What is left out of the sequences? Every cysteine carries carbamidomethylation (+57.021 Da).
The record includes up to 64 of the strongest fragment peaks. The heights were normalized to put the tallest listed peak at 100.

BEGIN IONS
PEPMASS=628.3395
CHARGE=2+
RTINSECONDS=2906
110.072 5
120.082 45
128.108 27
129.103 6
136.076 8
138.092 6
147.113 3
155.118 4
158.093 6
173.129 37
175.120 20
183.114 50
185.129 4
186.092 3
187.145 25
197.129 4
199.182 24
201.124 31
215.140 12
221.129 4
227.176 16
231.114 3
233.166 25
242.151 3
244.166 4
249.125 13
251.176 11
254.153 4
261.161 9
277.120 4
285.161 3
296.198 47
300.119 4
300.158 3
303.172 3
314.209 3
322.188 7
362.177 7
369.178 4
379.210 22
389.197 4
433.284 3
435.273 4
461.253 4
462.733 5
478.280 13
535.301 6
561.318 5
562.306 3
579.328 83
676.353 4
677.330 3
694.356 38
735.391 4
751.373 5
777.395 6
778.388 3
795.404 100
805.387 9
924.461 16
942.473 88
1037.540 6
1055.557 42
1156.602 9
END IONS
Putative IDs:
  VTLFTDTVGFR	near certain, 99%
PTMs: none
Molecular formula: C58H90N14O17
Theoretical neutral mass: 1254.6608 Da
Error: +2.9 ppm
Matched intensity: 80%
From protein: Protein-arginine deiminase type-1 (PADI1, Q9ULC6)
Location: 280-290
Residues the ladder does not order: none
Assigned peaks: F immonium 120.082; y1-NH3 158.093; a2 173.129; y1 175.120; b2-H2O 183.114; internal-TL-CO 187.145; internal-TL-H2O 197.129; b2 201.124; internal-TL 215.140; internal-FT-CO 221.129; internal-FT-H2O 231.114; internal-LF-CO 233.166; internal-FT 249.125; internal-LF 261.161; b3-H2O 296.198; b3 314.209; y2 322.188; y3 379.210; y7-H2O++ 389.197; y4-NH3 461.253; y8-H2O++ 462.733; y4 478.280; y5-H2O 561.318; y5-NH3 562.306; y5 579.328; y6-NH3 677.330; y6 694.356; y7-H2O 777.395; y7 795.404; y8-H2O 924.461; y8 942.473; y9-H2O 1037.540; y9 1055.557; y10 1156.602

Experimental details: Organism(s): Homo sapiens. Fragmentation | HCD.